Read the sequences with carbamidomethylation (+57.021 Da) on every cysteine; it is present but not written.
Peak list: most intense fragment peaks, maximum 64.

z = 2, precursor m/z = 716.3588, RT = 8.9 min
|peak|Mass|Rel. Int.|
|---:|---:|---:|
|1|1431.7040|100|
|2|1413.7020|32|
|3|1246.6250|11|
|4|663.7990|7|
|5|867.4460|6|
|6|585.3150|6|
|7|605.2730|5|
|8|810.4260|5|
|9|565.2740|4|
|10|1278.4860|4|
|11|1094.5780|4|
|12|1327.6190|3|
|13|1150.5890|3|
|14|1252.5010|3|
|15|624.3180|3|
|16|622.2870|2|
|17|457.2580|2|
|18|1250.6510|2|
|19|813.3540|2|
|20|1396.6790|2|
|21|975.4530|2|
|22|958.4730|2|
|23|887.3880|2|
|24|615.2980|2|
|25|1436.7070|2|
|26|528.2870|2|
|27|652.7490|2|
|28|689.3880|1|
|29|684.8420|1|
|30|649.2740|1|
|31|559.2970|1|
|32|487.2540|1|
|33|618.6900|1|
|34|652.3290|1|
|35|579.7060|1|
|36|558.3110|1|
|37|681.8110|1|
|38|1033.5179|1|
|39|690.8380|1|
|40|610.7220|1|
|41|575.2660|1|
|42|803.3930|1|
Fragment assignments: {"y4": 457.2580, "y5": 528.2870, "y6": 585.3150, "y8": 810.4260, "y9": 867.4460, "y13": 1246.6250, "y14++": 652.3290, "b6": 565.2740, "b7": 622.2870, "b11": 975.4530, "y13-NH3++": 615.2980, "b7-NH3": 605.2730, "b10-NH3": 887.3880, "prec": 1431.7040}
Hits:
* QGPGPQGPQGAPANR, probability 0.99
Modifications: none
Calculated mass: 1430.7015 Da
Error: +1.1 ppm
Bonds covered: 7 of 14
From protein: Polyadenylate-binding protein (AM587_10014816, W2N959)
Protein positions: 515-529
Organism: Phytophthora nicotianae
Measured neutral mass: 1430.703 Da
Stretches of unproven order: P3-Q6, P8-Q9, P12-R15

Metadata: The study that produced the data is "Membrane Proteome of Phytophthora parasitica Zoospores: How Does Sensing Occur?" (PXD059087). Material from Phytophthora nicotianae was analysed. Recorded for this sample: material: zoospore cell body membrane fraction; time: zoospore stage; medium: V8 liquid medium, then 2% water agar for 7 days, zoospores released in water; extract: membrane-enriched (Mem-PER), SDS-PAGE gel band in-gel tryptic digest. Digestion: trypsin. Acquisition instrument: timsTOF Pro.